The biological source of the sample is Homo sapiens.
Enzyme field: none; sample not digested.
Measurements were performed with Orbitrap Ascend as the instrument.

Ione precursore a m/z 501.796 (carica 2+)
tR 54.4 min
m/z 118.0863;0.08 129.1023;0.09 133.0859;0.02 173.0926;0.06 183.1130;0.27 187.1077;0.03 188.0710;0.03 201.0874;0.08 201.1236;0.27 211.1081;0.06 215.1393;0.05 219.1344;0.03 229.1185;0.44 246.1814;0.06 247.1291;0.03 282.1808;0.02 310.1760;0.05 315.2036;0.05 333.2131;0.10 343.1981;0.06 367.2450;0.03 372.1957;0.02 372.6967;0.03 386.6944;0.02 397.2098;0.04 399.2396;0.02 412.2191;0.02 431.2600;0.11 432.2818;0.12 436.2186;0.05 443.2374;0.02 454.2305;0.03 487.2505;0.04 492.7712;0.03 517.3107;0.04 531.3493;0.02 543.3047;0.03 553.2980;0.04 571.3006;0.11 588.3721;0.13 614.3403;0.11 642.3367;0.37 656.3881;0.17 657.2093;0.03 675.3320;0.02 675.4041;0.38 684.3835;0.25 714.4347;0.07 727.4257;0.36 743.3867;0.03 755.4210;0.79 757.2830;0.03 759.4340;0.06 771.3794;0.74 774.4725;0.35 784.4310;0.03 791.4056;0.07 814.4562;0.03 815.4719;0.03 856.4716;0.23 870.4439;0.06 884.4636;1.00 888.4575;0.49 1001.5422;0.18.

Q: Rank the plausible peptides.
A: EVVSGVVSKV, probability 0.99

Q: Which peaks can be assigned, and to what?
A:
118.0863 → y1
246.1814 → y2
333.2131 → y3
432.2818 → y4
531.3493 → y5
588.3721 → y6
675.4041 → y7
774.4725 → y8
229.1185 → b2
315.2036 → y3-H2O
211.1081 → b2-H2O
310.1760 → b3-H2O
397.2098 → b4-H2O
454.2305 → b5-H2O
553.2980 → b6-H2O
201.1236 → a2
343.1981 → internal-VVSG

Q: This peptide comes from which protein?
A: Cytoskeleton-associated protein 5 (CKAP5, Q14008), residues 88 to 97.

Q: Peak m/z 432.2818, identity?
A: That peak, m/z 432.2818, is y4: the last 4 residues (VSKV), charge 1+.

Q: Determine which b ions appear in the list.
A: b2.

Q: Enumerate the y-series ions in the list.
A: y1, y2, y3, y4, y5, y6, y7 and y8.